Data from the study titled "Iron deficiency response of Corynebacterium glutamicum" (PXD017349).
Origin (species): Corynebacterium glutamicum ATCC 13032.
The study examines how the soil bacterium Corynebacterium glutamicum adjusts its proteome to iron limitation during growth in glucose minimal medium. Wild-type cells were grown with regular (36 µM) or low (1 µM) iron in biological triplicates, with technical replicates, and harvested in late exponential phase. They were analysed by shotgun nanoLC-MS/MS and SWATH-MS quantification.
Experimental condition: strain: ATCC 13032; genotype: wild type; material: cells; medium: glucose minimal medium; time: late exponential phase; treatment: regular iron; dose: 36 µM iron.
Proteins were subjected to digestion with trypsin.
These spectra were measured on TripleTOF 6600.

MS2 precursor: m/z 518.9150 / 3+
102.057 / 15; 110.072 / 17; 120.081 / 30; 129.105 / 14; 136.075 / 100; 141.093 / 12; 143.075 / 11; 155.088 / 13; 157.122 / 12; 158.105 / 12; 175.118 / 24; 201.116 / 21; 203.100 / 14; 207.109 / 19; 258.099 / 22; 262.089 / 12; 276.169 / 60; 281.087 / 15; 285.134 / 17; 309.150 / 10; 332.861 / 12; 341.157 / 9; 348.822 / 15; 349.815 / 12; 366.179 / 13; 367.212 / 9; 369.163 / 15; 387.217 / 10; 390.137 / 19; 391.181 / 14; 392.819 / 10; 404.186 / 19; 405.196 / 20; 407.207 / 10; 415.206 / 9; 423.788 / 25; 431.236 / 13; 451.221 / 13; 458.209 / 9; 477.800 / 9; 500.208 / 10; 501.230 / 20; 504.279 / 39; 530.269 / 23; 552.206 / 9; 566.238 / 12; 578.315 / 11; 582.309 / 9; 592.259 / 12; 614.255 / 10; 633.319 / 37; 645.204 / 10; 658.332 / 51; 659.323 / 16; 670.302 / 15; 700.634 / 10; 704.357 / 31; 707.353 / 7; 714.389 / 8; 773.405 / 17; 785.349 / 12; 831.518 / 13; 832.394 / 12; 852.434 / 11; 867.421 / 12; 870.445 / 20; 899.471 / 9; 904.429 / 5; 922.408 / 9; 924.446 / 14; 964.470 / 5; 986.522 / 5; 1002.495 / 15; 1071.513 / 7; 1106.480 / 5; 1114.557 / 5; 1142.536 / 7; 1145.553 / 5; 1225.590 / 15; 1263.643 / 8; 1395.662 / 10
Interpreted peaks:
mz,ion
175.118,y1 +R
276.169,y2 +T
504.279,y4 +VE
633.319,y5 +E
704.357,y6 +A
867.421,y7 +Y
924.446,y8 +G
390.137,b3 +QM[+15.9949]N
922.408,b8
614.255,b5-NH3
670.302,b6-H2O
136.075,imm Y
Assignment: QM[+15.9949]NQLGYAEVETR, 90%
Intensity explained: 29%
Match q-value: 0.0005
Source protein: Cytochrome bc1 complex cytochrome b subunit (qcrB, Q79VE9)
Location: 480-492
Taxon: Corynebacterium glutamicum
Neutral mass: 1553.723 Da
Order taken from the database: Q1-N3, Q4-L5, V10-E11